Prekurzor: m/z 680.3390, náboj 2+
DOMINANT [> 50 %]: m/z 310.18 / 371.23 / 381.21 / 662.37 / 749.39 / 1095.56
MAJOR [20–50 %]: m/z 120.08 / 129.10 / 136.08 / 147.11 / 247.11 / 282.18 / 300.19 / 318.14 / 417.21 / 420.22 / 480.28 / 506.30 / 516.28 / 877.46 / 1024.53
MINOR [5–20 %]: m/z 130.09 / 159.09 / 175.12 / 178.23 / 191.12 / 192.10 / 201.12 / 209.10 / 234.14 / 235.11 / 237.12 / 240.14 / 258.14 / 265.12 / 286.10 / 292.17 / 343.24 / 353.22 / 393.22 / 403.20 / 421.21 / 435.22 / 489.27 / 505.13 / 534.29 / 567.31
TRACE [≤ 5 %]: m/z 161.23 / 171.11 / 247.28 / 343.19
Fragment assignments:
175.12: y1
662.37: y6
749.39: y7
877.46: y8
1024.53: y9
1095.56: y10
265.12: b2
247.11: b2-H2O
318.14: b3-H2O
237.12: a2
120.08: immonium F
136.08: immonium Y
Proposed peptide: YTAFQSPVGYAR 0.99
Mods: none
Formula: C63H90N16O18
Monoisotopic mass: 1358.6619 Da
Precursor mass error: +1.1 ppm
Matched intensity: 37%
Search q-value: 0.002
Order not shown by the fragments: Y1-T2, P7-A11

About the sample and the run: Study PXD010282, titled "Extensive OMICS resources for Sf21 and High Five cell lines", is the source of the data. Species in the dataset: Spodoptera frugiperda and Trichoplusia ni. Sample details: strain: High Five; material: cells; extract: tryptic peptides, high pH reversed-phase prefractionated; method: MaxQuant Andromeda peak list, HCD FTMS. The proteins were cleaved with trypsin. Fragment peaks have been charge-reduced to 1+ wherever their charge could be determined.